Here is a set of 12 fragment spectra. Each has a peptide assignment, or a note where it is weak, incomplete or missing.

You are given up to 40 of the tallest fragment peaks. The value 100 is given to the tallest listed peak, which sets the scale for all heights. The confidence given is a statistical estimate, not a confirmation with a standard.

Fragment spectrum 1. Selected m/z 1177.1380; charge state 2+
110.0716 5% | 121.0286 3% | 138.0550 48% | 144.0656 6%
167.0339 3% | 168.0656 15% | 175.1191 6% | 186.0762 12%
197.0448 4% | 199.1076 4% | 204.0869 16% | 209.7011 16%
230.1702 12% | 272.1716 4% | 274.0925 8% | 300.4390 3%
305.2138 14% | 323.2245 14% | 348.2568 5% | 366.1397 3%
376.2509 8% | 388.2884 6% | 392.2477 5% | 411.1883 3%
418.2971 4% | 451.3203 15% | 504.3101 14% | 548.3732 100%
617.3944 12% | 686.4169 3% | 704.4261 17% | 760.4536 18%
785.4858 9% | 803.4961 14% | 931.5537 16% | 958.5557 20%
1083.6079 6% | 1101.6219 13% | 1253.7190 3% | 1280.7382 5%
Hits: {"(tmtpro)-AQLSVQTS(ph)PVPTPDPK(tmtpro)": "80%", "(tmtpro)-AQLSVQT(ph)SPVPTPDPK(tmtpro)": "20%"}
Positional isomers that this scan does not fully resolve.
Ions assigned under the best match: 199.11 (internal PT), 305.21 (whole tag), 348.26 (a1+), 376.25 (b1+), 411.19 (internal PTPD), 451.32 (y1+), 504.31 (b2+), 548.37 (y2+), 617.39 (b3+), 686.42 (b4-H2O+), 704.43 (b4+), 760.45 (y4+), 785.49 (b5-H2O+), 803.50 (b5+), 931.55 (b6+), 958.56 (y6+), 1101.62 (b8-H3PO4+)

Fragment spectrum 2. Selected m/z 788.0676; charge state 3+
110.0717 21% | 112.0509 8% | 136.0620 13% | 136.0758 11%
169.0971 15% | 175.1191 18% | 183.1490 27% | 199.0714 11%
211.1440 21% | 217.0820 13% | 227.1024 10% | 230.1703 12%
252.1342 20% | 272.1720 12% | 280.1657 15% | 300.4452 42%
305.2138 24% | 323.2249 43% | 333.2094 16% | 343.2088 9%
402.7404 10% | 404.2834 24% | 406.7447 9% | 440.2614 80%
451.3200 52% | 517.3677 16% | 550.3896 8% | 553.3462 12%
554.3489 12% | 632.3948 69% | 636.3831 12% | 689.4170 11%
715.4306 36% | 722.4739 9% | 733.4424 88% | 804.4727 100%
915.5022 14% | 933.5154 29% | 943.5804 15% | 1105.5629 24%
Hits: {"(tmtpro)-VLDTPLSEGDEPAT(ph)LPAPR": "99%"}
Ions assigned: 169.10 (internal PA), 175.12 (y1+), 183.15 (internal PL-CO), 199.07 (internal DT-H2O), 211.14 (internal PL), 217.08 (internal DT), 227.10 (internal EP), 272.17 (y2+), 305.21 (whole tag), 343.21 (y3+), 402.74 (y8-H3PO4++), 404.28 (b1+), 440.26 (y4+), 517.37 (b2+), 553.35 (y5+), 632.39 (b3+), 636.38 (y6-H3PO4+), 715.43 (b4-H2O+), 733.44 (b4+), 804.47 (y8-H3PO4+), 933.52 (y9-H3PO4+), 943.58 (b6+), 1105.56 (y11-H3PO4+)

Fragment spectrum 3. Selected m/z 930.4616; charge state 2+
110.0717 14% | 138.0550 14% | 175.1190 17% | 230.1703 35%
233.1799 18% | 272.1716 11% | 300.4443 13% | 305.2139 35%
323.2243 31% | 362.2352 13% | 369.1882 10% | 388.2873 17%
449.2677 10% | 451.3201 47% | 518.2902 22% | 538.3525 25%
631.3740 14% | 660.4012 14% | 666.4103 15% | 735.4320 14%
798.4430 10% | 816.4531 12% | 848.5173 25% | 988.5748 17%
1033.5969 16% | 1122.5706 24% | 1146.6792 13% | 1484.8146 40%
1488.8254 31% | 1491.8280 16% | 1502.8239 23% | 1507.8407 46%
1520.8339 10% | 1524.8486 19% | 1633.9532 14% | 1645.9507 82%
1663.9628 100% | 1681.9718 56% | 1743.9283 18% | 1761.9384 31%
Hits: {"(tmtpro)-GSS(ph)LGQIS(ph)GASK(tmtpro)": "99%"}
Ions assigned: 305.21 (whole tag), 362.24 (b1+), 449.27 (b2+), 451.32 (y1+), 518.29 (b3-H3PO4+), 538.35 (y2+), 631.37 (b4-H3PO4+), 666.41 (y4+), 735.43 (y5-H3PO4+), 816.45 (b6-H3PO4+), 848.52 (y6-H3PO4+), 1033.60 (y8-H3PO4+), 1146.68 (y9-H3PO4+)

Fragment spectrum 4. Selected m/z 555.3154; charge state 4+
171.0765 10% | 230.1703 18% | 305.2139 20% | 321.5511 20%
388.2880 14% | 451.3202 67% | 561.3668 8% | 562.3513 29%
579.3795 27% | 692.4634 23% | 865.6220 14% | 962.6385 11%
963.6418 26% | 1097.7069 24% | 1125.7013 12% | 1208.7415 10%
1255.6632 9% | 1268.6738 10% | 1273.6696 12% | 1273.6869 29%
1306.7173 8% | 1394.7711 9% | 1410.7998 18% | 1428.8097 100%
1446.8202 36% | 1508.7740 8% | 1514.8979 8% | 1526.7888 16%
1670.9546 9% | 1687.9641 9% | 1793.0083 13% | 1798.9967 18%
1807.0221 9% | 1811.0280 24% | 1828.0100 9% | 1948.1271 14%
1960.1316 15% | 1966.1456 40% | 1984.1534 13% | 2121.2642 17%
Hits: {"(tmtpro)-RK(tmtpro)S(ph)YTSDLQK(tmtpro)": "75%", "(tmtpro)-RK(tmtpro)SYT(ph)SDLQK(tmtpro)": "15%", "(tmtpro)-RK(tmtpro)SYTS(ph)DLQK(tmtpro)": "5%"}
Positional isomers that this scan does not fully resolve.
Ions assigned under the best match: 305.21 (whole tag), 451.32 (y1+), 561.37 (y2-H2O+), 562.35 (y2-NH3+), 579.38 (y2+), 692.46 (y3+), 865.62 (a2+), 962.64 (b3-H3PO4+), 1125.70 (b4-H3PO4+), 1306.72 (b5-H2O+), 1428.81 (b7-H3PO4+), 1508.77 (b7-H2O+), 1526.79 (b7+)

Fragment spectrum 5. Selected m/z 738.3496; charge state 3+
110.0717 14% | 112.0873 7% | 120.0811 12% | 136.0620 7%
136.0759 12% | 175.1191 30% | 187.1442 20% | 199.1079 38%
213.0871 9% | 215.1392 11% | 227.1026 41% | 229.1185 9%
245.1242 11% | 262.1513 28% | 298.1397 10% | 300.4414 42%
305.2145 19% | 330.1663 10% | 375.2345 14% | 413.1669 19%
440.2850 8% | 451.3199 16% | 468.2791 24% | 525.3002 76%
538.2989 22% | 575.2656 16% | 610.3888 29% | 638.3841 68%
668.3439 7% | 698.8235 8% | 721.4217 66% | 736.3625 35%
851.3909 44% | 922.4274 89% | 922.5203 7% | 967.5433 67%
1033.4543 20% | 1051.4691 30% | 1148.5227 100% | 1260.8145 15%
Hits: {"(tmtpro)-YGLTLDPEADS(ph)EYLSR": "99%"}
Ions assigned: 112.09 (immonium R-NH3), 136.08 (immonium Y), 175.12 (y1+), 187.14 (internal LT-CO), 199.11 (internal PE-CO), 213.09 (internal DP), 215.14 (internal LT), 227.10 (internal PE), 229.12 (internal LD), 245.12 (y2-NH3+), 262.15 (y2+), 298.14 (internal PEA), 305.21 (whole tag), 330.17 (internal TLD), 375.23 (y3+), 413.17 (internal DPEA), 440.29 (a1+), 468.28 (b1+), 525.30 (b2+), 538.30 (y4+), 610.39 (a3+), 638.38 (b3+), 721.42 (b4-H2O+), 736.36 (y6-H3PO4+), 851.39 (y7-H3PO4+), 922.43 (y8-H3PO4+), 967.54 (b6+), 1051.47 (y9-H3PO4+), 1148.52 (y10-H3PO4+)

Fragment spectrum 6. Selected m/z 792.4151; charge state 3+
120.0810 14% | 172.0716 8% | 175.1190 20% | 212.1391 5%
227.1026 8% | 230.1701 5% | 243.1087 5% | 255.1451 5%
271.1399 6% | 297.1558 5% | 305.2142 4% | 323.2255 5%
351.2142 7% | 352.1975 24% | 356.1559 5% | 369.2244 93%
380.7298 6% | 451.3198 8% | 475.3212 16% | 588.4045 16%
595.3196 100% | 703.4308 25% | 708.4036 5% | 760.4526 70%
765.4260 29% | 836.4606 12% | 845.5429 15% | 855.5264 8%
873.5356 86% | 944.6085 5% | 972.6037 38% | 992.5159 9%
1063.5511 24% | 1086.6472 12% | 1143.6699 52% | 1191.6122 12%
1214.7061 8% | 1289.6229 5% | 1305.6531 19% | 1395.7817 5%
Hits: {"(tmtpro)-GLLDGLVNGAASS(ph)AGIPEPPR": "60%", "(tmtpro)-GLLDGLVNGAAS(ph)SAGIPEPPR": "35%"}
Positional isomers that this scan does not fully resolve.
Ions assigned under the best match: 172.07 (internal NG), 175.12 (y1+), 227.10 (internal PE), 243.11 (internal NGA), 255.15 (y2-NH3+), 271.14 (internal VNG), 305.21 (whole tag), 351.21 (y3-H2O+), 352.20 (y3-NH3+), 369.22 (y3+), 475.32 (b2+), 588.40 (b3+), 595.32 (y5+), 703.43 (b4+), 708.40 (y6+), 760.45 (b5+), 765.43 (y7+), 836.46 (y8+), 845.54 (a6+), 855.53 (b6-H2O+), 873.54 (b6+), 944.61 (a7+), 972.60 (b7+), 992.52 (y10-H3PO4+), 1063.55 (y11-H3PO4+), 1086.65 (b8+), 1143.67 (b9+), 1191.61 (y13-H3PO4+), 1214.71 (b10+), 1305.65 (y14-H3PO4+)

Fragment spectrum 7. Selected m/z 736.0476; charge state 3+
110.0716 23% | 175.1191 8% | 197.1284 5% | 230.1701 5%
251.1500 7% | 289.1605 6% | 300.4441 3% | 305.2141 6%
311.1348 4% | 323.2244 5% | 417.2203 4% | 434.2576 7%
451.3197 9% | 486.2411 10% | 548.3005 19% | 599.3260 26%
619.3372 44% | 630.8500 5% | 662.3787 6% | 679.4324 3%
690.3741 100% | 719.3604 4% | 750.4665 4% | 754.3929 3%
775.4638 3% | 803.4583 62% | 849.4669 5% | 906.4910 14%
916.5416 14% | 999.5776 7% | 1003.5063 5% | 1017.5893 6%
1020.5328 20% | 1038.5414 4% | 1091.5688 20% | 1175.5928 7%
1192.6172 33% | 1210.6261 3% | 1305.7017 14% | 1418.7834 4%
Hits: {"(tmtpro)-ENAALLTANGLHLS(ph)QNR": "99%"}
Ions assigned: 110.07 (immonium H), 175.12 (y1+), 251.15 (internal LH), 289.16 (y2+), 305.21 (whole tag), 417.22 (y3+), 434.26 (b1+), 486.24 (y4-H3PO4+), 548.30 (b2+), 599.33 (y5-H3PO4+), 619.34 (b3+), 662.38 (a4+), 690.37 (b4+), 775.46 (a5+), 803.46 (b5+), 849.47 (y7-H3PO4+), 906.49 (y8-H3PO4+), 916.54 (b6+), 999.58 (b7-H2O+), 1017.59 (b7+), 1020.53 (y9-H3PO4+), 1091.57 (y10-H3PO4+), 1192.62 (y11-H3PO4+), 1305.70 (y12-H3PO4+), 1418.78 (y13-H3PO4+)

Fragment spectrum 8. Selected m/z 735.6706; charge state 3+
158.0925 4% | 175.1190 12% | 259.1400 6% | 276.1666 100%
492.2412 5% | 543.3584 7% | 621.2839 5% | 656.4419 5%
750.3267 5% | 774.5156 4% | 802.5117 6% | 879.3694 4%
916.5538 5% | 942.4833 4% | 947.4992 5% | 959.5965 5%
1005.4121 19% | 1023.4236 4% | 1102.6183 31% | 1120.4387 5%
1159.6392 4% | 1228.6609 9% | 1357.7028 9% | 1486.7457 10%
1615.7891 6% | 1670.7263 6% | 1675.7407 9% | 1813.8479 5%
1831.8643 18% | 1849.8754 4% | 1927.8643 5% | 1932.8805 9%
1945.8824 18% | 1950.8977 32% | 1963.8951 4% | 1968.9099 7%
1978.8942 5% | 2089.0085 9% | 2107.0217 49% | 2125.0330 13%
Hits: {"(tmtpro)-RVIENADGS(ph)EEETDTR": "99%"}
Ions assigned: 158.09 (y1-NH3+), 175.12 (y1+), 259.14 (y2-NH3+), 276.17 (y2+), 492.24 (y4+), 543.36 (b2-NH3+), 621.28 (y5+), 656.44 (b3-NH3+), 750.33 (y6+), 774.52 (a4+), 802.51 (b4+), 879.37 (y7+), 916.55 (b5+), 1005.41 (y9-H3PO4+), 1102.62 (b7+), 1120.44 (y10-H3PO4+), 1159.64 (b8+), 1228.66 (b9-H3PO4+), 1357.70 (b10-H3PO4+), 1486.75 (b11-H3PO4+), 1615.79 (b12-H3PO4+), 1831.86 (b14-H3PO4+)

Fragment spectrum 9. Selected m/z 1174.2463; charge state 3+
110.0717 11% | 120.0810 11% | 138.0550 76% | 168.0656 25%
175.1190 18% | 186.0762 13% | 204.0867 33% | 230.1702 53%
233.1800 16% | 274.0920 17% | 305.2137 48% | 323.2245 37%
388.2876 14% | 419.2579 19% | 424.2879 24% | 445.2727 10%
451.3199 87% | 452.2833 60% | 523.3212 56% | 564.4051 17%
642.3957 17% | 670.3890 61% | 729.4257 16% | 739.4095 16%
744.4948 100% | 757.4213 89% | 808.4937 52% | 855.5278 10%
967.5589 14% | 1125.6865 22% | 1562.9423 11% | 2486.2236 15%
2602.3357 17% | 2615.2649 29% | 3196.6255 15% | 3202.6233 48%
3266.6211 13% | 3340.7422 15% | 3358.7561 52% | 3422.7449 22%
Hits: {"(tmtpro)-FAFSPLS(ph)EEEEEDEQK(tmtpro)EPM(ox)LK(tmtpro)": "90%"}
Ions assigned: 120.08 (immonium F), 305.21 (whole tag), 424.29 (a1+), 451.32 (y1+), 452.28 (b1+), 523.32 (b2+), 564.41 (y2+), 642.40 (a3+), 670.39 (b3+), 729.43 (a4+), 739.41 (b4-H2O+), 744.49 (y4-CH4SO+), 757.42 (b4+), 808.49 (y4+), 967.56 (b6+), 1562.94 (y8-CH4SO+), 2486.22 (b16-H3PO4+), 2615.26 (b17-H3PO4+)

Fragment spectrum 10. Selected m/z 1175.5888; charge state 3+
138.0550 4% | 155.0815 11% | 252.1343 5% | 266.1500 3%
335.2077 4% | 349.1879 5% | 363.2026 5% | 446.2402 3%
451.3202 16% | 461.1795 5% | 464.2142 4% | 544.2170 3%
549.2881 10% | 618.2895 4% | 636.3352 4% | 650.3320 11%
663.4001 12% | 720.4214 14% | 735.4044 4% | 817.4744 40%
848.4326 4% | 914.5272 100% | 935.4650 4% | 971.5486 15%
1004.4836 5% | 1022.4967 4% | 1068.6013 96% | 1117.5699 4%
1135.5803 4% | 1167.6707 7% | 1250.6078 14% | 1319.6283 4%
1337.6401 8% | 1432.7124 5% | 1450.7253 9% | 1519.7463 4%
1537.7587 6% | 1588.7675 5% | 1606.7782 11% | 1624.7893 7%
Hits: {"(tmtpro)-EDTPTSSLDSLSSPS(ph)PVTTAVPGPPGPDK(tmtpro)": "75%", "(tmtpro)-EDTPTSSLDSLSSPSPVT(ph)TAVPGPPGPDK(tmtpro)": "10%", "(tmtpro)-EDTPTSSLDSLSSPSPVTT(ph)AVPGPPGPDK(tmtpro)": "5%", "(tmtpro)-EDTPTSSLDSLSS(ph)PSPVTTAVPGPPGPDK(tmtpro)": "5%"}
Positional isomers that this scan does not fully resolve.
Ions assigned under the best match: 155.08 (internal PG), 252.13 (internal PGP), 349.19 (internal PGPP), 451.32 (y1+), 461.18 (internal PS(ph)PV), 464.21 (internal PPGPD), 549.29 (b2+), 650.33 (b3+), 663.40 (y3+), 720.42 (y4+), 817.47 (y5+), 848.43 (b5+), 914.53 (y6+), 935.47 (b6+), 971.55 (y7+), 1004.48 (b7-H2O+), 1022.50 (b7+), 1068.60 (y8+), 1117.57 (b8-H2O+), 1135.58 (b8+), 1167.67 (y9+), 1250.61 (b9+), 1319.63 (b10-H2O+), 1337.64 (b10+), 1432.71 (b11-H2O+), 1450.73 (b11+), 1519.75 (b12-H2O+), 1537.76 (b12+), 1606.78 (b13-H2O+), 1624.79 (b13+)

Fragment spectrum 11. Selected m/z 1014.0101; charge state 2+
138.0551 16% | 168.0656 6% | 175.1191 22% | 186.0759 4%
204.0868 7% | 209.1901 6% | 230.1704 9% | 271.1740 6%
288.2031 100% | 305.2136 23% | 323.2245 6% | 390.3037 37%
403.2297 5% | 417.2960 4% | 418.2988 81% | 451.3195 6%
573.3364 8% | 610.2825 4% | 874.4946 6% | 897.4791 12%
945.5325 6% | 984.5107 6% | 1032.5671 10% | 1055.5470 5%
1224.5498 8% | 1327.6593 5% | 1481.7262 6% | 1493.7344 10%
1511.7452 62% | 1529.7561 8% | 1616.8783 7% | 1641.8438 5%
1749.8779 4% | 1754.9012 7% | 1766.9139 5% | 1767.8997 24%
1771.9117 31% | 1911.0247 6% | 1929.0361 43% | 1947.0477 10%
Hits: {"(tmtpro)-LPSGSGAASPTGS(ph)AVDIR": "70%", "(tmtpro)-LPSGSGAASPT(ph)GSAVDIR": "25%"}
Positional isomers that this scan does not fully resolve.
Ions assigned under the best match: 175.12 (y1+), 271.17 (y2-NH3+), 288.20 (y2+), 305.21 (whole tag), 390.30 (a1+), 403.23 (y3+), 418.30 (b1+), 573.34 (y5+), 874.49 (b7+), 897.48 (y9-H3PO4+), 945.53 (b8+), 984.51 (y10-H3PO4+), 1032.57 (b9+), 1055.55 (y11-H3PO4+), 1327.66 (y15-H3PO4+), 1511.75 (y17-H3PO4+), 1641.84 (b16-H3PO4+)

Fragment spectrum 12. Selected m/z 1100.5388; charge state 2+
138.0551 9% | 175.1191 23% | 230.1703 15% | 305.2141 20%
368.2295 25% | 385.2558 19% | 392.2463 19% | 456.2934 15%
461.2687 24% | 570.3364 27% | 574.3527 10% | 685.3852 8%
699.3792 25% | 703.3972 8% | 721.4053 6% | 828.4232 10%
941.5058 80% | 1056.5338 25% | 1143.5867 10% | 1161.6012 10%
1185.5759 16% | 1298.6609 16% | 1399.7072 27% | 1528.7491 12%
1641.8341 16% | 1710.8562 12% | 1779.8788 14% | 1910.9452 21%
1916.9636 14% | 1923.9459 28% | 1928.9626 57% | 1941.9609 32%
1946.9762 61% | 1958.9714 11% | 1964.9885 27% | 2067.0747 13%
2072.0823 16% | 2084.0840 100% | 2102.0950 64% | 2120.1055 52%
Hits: {"(tmtpro)-SS(ph)LETLEDIEENAPLR": "99%"}
Ions assigned: 175.12 (y1+), 305.21 (whole tag), 368.23 (y3-NH3+), 385.26 (y3+), 392.25 (b1+), 456.29 (y4+), 461.27 (b2-H3PO4+), 570.34 (y5+), 574.35 (b3-H3PO4+), 699.38 (y6+), 703.40 (b4-H3PO4+), 828.42 (y7+), 941.51 (y8+), 1056.53 (y9+), 1161.60 (b8-H3PO4+), 1185.58 (y10+), 1298.66 (y11+), 1399.71 (y12+), 1528.75 (y13+), 1641.83 (y14+), 1710.86 (y15-H3PO4+)

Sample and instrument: Taxon: Homo sapiens. The peptides result from digestion with trypsin. Acquired on Q Exactive HF-X. Fragment m/z values are singly charged equivalents where a charge could be assigned, and as recorded otherwise.